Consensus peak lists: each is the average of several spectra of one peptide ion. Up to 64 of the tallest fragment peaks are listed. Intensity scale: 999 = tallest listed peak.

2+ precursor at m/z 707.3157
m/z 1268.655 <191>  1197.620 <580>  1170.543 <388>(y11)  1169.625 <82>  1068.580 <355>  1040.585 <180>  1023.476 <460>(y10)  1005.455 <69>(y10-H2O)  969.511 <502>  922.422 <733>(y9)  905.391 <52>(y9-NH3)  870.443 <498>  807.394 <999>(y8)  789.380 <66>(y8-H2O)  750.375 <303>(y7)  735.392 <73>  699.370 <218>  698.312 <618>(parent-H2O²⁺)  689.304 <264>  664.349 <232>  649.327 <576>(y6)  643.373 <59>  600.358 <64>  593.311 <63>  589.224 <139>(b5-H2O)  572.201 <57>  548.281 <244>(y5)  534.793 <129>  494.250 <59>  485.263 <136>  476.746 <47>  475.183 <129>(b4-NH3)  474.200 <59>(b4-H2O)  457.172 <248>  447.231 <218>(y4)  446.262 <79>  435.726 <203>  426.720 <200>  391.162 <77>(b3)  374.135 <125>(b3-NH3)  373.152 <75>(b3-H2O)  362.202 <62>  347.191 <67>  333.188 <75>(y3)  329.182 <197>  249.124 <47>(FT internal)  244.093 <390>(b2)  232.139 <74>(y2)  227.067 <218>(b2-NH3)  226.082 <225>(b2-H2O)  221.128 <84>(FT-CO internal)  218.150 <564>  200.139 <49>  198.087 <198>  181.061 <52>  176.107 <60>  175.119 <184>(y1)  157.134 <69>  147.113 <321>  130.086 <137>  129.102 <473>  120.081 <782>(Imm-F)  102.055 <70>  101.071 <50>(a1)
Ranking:
1) QDFTDGTTTNTGR [99%]
Theoretical neutral mass: 1412.6168 Da; Intensity explained: 52%; Taxon: Escherichia coli

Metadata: Source species: Escherichia coli. MS2 fragmentation method: HCD.